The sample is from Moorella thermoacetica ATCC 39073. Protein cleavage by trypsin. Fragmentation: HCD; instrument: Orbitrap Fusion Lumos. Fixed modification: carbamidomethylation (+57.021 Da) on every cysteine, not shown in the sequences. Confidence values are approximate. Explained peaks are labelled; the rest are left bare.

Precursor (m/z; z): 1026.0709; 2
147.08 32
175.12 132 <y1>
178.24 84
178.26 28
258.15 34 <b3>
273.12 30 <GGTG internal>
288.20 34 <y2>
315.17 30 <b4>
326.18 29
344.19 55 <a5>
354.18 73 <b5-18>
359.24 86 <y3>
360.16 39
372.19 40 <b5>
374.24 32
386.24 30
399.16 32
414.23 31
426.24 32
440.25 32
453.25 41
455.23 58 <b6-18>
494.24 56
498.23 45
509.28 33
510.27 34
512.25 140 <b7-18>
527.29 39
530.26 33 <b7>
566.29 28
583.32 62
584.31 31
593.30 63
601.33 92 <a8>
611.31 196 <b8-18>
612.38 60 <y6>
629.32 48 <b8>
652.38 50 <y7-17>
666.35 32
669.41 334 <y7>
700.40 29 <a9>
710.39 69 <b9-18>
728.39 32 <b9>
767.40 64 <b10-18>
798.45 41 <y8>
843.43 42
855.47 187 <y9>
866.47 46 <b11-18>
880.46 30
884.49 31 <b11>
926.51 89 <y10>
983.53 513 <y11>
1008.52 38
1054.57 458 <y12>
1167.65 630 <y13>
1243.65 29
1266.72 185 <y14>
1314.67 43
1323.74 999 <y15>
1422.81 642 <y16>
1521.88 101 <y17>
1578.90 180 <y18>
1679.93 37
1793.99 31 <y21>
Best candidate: SGIGGTGVVGVLAGAGEGPGVALR
Est. probability: 0.99
Modifications: none
Formula: C88H151N27O29
Monoisotopic mass: 2050.1171 Da
Share of listed intensity explained: 84%
Cleavages seen: 19 of 23
Measured neutral mass: 2050.127 Da